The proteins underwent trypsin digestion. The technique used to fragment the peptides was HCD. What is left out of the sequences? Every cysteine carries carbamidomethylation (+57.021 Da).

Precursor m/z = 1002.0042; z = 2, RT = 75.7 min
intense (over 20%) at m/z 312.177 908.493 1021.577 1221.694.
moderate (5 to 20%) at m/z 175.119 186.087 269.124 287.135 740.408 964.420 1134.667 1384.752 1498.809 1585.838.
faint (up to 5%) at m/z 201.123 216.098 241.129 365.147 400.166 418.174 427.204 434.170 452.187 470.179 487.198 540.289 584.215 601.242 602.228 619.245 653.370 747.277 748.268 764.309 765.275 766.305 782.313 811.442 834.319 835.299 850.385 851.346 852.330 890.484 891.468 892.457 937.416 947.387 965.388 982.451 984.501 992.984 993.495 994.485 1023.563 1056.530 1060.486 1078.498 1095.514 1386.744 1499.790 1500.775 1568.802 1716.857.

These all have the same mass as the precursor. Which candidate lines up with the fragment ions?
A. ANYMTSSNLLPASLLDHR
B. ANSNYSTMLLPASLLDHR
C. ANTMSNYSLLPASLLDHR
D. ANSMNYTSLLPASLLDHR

Option C, ANTMSNYSLLPASLLDHR. Ion types: b and y; matched: 12 for A, 12 for B, 21 for C and 14 for D.

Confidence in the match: 99%
Peak labels:
y1 175.119
b2 186.087
int SL 201.123
int NT 216.098
b3-H2O 269.124
b3 287.135
y2 312.177
int SNY 365.147
b4-H2O 400.166
b4 418.174
y3 427.204
int NTMS 434.170
b5-H2O 487.198
y4 540.289
b6-H2O 601.242
b6-NH3 602.228
b6 619.245
y5 653.370
y6 740.408
b7-H2O 764.309
b7 782.313
y7 811.442
y8-H2O 890.484
y8-NH3 891.468
y8 908.493
b9-H2O 964.420
parent-NH3 2+ 993.495
y9 1021.577
b10-NH3 1078.498
b10 1095.514
y10 1134.667
y11 1221.694
y12 1384.752
y13 1498.809
y14-NH3 1568.802
y14 1585.838
y15 1716.857